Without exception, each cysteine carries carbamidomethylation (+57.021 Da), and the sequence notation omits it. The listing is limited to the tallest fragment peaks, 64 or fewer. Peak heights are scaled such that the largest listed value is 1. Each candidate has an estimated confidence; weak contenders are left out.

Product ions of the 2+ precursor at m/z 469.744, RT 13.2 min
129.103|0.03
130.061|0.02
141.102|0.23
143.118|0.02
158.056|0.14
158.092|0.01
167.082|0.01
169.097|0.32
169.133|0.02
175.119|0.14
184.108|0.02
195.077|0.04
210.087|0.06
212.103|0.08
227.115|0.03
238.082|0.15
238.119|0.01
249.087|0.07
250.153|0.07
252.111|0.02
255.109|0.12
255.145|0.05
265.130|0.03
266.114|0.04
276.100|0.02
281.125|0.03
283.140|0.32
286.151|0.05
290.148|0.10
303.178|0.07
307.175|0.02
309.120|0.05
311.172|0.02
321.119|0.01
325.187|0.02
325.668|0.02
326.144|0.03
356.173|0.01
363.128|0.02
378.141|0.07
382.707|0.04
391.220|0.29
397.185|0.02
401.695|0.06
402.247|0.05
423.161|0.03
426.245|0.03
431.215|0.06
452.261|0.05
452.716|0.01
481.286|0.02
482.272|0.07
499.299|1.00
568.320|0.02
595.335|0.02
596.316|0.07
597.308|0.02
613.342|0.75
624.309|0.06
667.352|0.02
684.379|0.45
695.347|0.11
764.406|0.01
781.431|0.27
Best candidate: (+43.01)-NPANPVQR
Confidence: moderate, 80%
Other possibilities: none
Measured neutral mass: 937.473 Da
Explained peaks:
a1: 130.06
internal PA-CO: 141.10
b1: 158.06
y1-NH3: 158.09
internal PA: 169.10
y1: 175.12
internal NP-CO: 184.11
internal NP: 212.10
a2: 227.12
b2-NH3: 238.08
y4²⁺: 250.15
b2: 255.11
internal PAN: 283.14
y2-NH3: 286.15
y2: 303.18
y5²⁺: 307.18
b3-NH3: 309.12
internal NPV: 311.17
internal PVQ: 325.19
b3: 326.14
y7-NH3²⁺: 382.71
y7²⁺: 391.22
y3: 402.25
b4-NH3: 423.16
y4-H2O: 481.29
y4-NH3: 482.27
y4: 499.30
y5-NH3: 596.32
y5: 613.34
y6-NH3: 667.35
y6: 684.38
y7-NH3: 764.41
y7: 781.43

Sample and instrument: The sample derives from Homo sapiens. Serum proteomes were profiled longitudinally in mother-infant dyads with HLA-conferred type 1 diabetes susceptibility, where infants were weaned to extensively hydrolyzed or regular infant formula. Maternal samples were taken in pregnancy, at delivery and postpartum, and infant samples from cord blood onward, to study feeding effects, dyad correlations and perinatal and age-related changes. Experimental condition: material: serum; clinical group: HLA-conferred type 1 diabetes risk; time: time of delivery. Cleavage enzyme: trypsin. Acquired on Q Exactive HF with HCD.